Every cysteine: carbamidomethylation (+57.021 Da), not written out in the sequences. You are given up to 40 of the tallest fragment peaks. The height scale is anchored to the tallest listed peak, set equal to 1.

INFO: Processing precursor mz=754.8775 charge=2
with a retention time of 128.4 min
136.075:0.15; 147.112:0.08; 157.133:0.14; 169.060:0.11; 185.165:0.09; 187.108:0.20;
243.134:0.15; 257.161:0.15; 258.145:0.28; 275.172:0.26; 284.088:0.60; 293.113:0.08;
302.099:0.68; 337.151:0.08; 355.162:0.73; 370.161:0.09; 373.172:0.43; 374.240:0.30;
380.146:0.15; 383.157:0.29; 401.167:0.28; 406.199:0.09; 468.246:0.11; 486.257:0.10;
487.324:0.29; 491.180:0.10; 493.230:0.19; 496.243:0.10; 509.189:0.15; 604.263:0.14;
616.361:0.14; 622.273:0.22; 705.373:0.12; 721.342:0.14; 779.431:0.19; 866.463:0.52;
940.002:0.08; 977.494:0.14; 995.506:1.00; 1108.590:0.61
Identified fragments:
* 147.112 = y1 +K
* 275.172 = y2 +Q
* 374.240 = y3 +V
* 487.324 = y4 +L
* 779.431 = y6 +YE
* 866.463 = y7 +S
* 995.506 = y8 +E
* 1108.590 = y9 +I
* 302.099 = b3 +EGD
* 401.167 = b4 +V
* 257.161 = y2-H2O
* 258.145 = y2-NH3
* 977.494 = y8-H2O
* 169.060 = b2-H2O
* 284.088 = b3-H2O
* 383.157 = b4-H2O
* 496.243 = b5-H2O
* 373.172 = a4
* 243.134 = internal IE
* 293.113 = internal YE
* 380.146 = internal ESY
* 406.199 = internal YEL
* 493.230 = internal IESY
* 509.189 = internal ESYE
* 136.075 = Imm-Y
Peptide matches:
1) EGDVIESYELVQK (very strong)
Theoretical neutral mass: 1507.7406 Da; Precursor mass error: -0.1 ppm; Intensity explained: 75%; Backbone bonds with an ion: 9 of 12; Organism: Mycobacterium tuberculosis

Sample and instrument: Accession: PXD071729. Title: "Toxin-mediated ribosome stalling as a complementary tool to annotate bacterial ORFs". Species: Mycobacterium tuberculosis H37Rv. The digest was prepared with trypsin. The experiment used Orbitrap Eclipse as its mass spectrometer.